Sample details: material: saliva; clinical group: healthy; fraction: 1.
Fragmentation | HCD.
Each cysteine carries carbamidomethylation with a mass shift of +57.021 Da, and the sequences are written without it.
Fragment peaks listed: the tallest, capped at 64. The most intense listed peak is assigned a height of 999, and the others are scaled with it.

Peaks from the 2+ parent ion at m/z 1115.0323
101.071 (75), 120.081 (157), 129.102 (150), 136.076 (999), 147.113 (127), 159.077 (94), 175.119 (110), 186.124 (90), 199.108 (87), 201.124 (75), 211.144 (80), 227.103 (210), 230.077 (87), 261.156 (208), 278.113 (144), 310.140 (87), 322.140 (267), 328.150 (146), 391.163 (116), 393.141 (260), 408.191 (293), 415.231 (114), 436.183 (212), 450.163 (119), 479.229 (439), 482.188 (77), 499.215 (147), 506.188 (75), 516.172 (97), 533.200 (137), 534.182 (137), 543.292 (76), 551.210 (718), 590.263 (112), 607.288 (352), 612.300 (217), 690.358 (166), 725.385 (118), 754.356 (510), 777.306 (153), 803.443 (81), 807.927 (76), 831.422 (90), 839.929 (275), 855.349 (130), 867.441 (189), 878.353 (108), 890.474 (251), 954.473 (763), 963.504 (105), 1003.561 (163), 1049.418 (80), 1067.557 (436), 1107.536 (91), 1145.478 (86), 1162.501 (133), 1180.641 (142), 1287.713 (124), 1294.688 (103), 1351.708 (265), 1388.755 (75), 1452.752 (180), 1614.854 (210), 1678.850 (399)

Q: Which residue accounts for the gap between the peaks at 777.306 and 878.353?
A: A difference of 101.047 is observed; it matches threonine (T), residue mass 101.048.

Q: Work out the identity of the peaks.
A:
101.071 → imm Q
120.081 → imm F
129.102 → y1-H2O
136.076 → imm Y
147.113 → y1
159.077 → b2
199.108 → internal PE-CO
201.124 → internal IS
227.103 → internal PE
230.077 → internal ND
261.156 → y2
278.113 → internal YN
310.140 → internal PET-H2O
322.140 → b3
328.150 → internal PET
391.163 → y3-NH3
393.141 → internal YND
408.191 → y3
415.231 → y4-CH4SO
436.183 → b4
450.163 → internal GYND
479.229 → y4
499.215 → internal PETGN
533.200 → b5-H2O
534.182 → b5-NH3
543.292 → y5-CH4SO
551.210 → b5
590.263 → y5-NH3
607.288 → y5
612.300 → internal PETGNI
690.358 → y6-CH4SO
754.356 → y6
777.306 → b7
803.443 → y7-CH4SO
807.927 → y15-CH4SO++
831.422 → y15-NH3++
839.929 → y15++
867.441 → y7
878.353 → b8
890.474 → y8-CH4SO
954.473 → y8
1003.561 → y9-CH4SO
1049.418 → b10
1067.557 → y9
1145.478 → b11-NH3
1162.501 → b11
1180.641 → y10
1287.713 → y12-CH4SO
1294.688 → y11
1351.708 → y12
1388.755 → y13-CH4SO
1452.752 → y13
1614.854 → y15-CH4SO
1678.850 → y15

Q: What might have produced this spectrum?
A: TGYNDPETGNIISLFQAM[Oxidation]NK
Reliability: very high, 99%

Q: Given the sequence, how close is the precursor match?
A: Calculated m/z: 1115.0283; error: +3.6 ppm.

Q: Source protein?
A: Desmoplakin (DSP, P15924), residues 2337 to 2356.

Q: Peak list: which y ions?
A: y1, y2, y3, y4, y5, y6, y7, y8, y9, y10, y11, y12, y13 and y15.